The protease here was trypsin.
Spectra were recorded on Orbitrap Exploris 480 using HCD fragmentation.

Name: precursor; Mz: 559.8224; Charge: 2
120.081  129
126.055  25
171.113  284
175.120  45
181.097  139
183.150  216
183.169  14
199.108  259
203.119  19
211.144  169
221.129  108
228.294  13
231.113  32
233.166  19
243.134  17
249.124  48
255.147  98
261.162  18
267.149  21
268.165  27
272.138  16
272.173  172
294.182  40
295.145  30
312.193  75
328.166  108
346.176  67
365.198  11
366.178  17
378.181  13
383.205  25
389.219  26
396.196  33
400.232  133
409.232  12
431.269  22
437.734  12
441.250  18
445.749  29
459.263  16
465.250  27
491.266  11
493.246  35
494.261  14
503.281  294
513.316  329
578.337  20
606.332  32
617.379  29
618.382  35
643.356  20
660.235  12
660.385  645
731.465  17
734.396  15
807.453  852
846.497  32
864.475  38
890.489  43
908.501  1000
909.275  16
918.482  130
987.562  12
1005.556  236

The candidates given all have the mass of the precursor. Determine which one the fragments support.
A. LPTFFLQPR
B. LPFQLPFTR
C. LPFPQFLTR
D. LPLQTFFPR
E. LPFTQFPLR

A; LPTFFLQPR. b and y ions matched to peaks: 13 for A, 5 for B, 5 for C, 6 for D and 8 for E.

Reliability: near certain
Annotation: 120.081 Imm-F; 171.113 int(PT-CO); 175.120 y1; 181.097 int(PT-H2O); 183.150 a2; 199.108 int(PT); 211.144 b2; 221.129 int(TF-CO); 231.113 int(TF-H2O); 233.166 int(FL-CO); 249.124 int(TF); 255.147 y2-NH3; 261.162 int(FL); 267.149 int(FF-CO); 272.173 y2; 294.182 b3-H2O; 295.145 int(FF); 312.193 b3; 328.166 int(PTF-H2O); 346.176 int(PTF); 378.181 int(TFF-H2O); 383.205 y3-NH3; 389.219 int(FLQ); 396.196 int(TFF); 400.232 y3; 431.269 a4; 441.250 b4-H2O; 445.749 y7-H2O^2+; 459.263 b4; 493.246 int(PTFF); 503.281 y8^2+; 513.316 y4; 578.337 a5; 606.332 b5; 643.356 y5-NH3; 660.385 y5; 807.453 y6; 890.489 y7-H2O; 908.501 y7; 1005.556 y8